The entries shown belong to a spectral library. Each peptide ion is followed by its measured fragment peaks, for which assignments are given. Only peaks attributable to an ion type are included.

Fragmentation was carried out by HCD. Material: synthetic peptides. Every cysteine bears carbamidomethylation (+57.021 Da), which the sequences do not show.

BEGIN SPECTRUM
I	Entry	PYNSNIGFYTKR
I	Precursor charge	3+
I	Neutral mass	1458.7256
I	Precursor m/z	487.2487
120.081:34 [F immonium];
136.076:22 [Y immonium];
175.119:14 [y1];
202.082:11 [internal NS];
233.128:49 [a2];
261.123:16 [b2];
278.113:5 [internal YN];
284.166:16 [y4 2+];
303.214:5 [y2];
316.125:6 [internal NSN];
357.700:16 [y5 2+];
375.167:12 [b3];
386.210:23 [y6 2+];
404.262:27 [y3];
442.753:10 [y7 2+];
444.185:3 [b4-H2O];
462.197:8 [b4];
481.250:8 [parent-H2O 3+];
481.575:23 [parent-NH3 3+];
499.774:7 [y8 2+];
543.290:22 [y9 2+];
548.249:4 [a5];
558.229:12 [b5-H2O];
559.216:20 [b5-NH3];
567.325:60 [y4];
576.241:57 [b5];
591.308:6 [y10-H2O 2+];
591.800:15 [y10-NH3 2+];
600.312:77 [y10 2+];
672.838:5 [y11-H2O 2+];
673.331:14 [y11-NH3 2+];
681.844:70 [y11 2+];
689.323:5 [b6];
714.393:38 [y5];
729.317:11 [b7-NH3];
746.347:9 [b7];
754.394:4 [y6-NH3];
771.414:100 [y6];
876.381:3 [b8-NH3];
884.497:10 [y7];
998.539:5 [y8];
1085.582:5 [y9]
END SPECTRUM
Confidence in the match: almost certain

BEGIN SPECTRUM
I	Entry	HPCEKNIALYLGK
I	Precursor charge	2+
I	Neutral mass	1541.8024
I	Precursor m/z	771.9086
110.070:40 [H immonium];
129.102:47 [y1-H2O];
136.075:12 [Y immonium];
147.112:22 [y1];
186.124:11 [y2-H2O];
204.134:69 [y2];
235.119:78 [b2];
317.218:47 [y3];
377.138:20 [b3-H2O];
480.283:28 [y4];
523.265:15 [b9-H2O 2+];
664.407:12 [y6];
703.374:93 [y12 2+];
762.903:100 [parent-H2O 2+];
874.493:11 [y8-NH3];
950.464:12 [b8];
1063.539:13 [b9];
1148.673:22 [y10];
1208.581:22 [b10-H2O];
1308.709:14 [y11];
1405.760:27 [y12]
END SPECTRUM
Confidence in the match: almost certain

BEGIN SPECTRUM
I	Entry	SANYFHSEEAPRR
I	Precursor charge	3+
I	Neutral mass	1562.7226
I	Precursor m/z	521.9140
110.071:9 [H immonium];
120.081:5 [F immonium];
131.081:47 [a2];
136.076:9 [Y immonium];
159.076:29 [b2];
175.119:20 [y1];
186.087:4 [internal AN];
250.118:13 [internal NY-CO];
250.158:17 [y4 2+];
273.119:15 [b3];
278.113:4 [internal NY];
285.135:6 [internal FH];
314.679:9 [y5 2+];
379.200:3 [y6 2+];
408.185:7 [a4];
422.717:25 [y7 2+];
428.274:4 [y3];
431.209:8 [y10 3+];
436.181:4 [b4];
469.225:19 [y11 3+];
482.237:8 [y8-H2O 2+];
482.734:10 [y8-NH3 2+];
491.246:72 [y8 2+];
492.903:11 [y12 3+];
499.310:7 [y4];
515.914:3 [parent-H2O 3+];
516.240:17 [parent-NH3 3+];
556.267:6 [y9-NH3 2+];
564.780:100 [y9 2+];
628.352:4 [y5];
637.306:4 [y10-H2O 2+];
637.804:5 [y10-NH3 2+];
646.312:67 [y10 2+];
686.311:8 [b12-H2O 2+];
694.330:4 [y11-H2O 2+];
694.822:21 [y11-NH3 2+];
703.334:100 [y11 2+];
730.342:4 [y12-NH3 2+];
738.853:10 [y12 2+];
827.404:6 [y7-NH3];
844.426:10 [y7]
END SPECTRUM
Confidence in the match: almost certain

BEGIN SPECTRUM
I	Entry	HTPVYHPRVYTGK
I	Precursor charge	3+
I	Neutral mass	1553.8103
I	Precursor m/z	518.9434
110.071:100 [H immonium];
129.102:29 [y1-H2O];
130.086:12 [y1-NH3];
136.076:9 [Y immonium];
147.113:11 [y1];
169.133:17 [internal PV-CO];
181.097:4 [internal TP-H2O];
186.124:3 [y2-H2O];
197.128:18 [internal PV];
199.107:4 [internal TP];
204.134:9 [y2];
211.119:15 [a2];
221.104:4 [b2-H2O];
239.114:45 [b2];
273.136:8 [internal YH-CO];
301.129:11 [internal YH];
305.181:5 [y3];
360.192:6 [internal PVY];
410.737:4 [y7 2+];
479.269:7 [y8 2+];
497.254:4 [internal PVYH];
512.939:7 [parent-H2O 3+];
513.277:8 [parent-H2O 3+ isotope];
560.800:8 [y9 2+];
580.288:10 [b5-H2O];
598.302:3 [b5];
658.857:13 [y11 2+];
695.862:3 [b12-H2O 2+];
704.862:3 [b12 2+];
705.365:4 [b12 2+ isotope];
709.384:3 [y12 2+];
802.458:4 [y7-H2O];
803.447:8 [y7-NH3];
820.467:55 [y7];
957.520:17 [y8];
1120.589:19 [y9];
1219.658:6 [y10]
END SPECTRUM
Confidence in the match: almost certain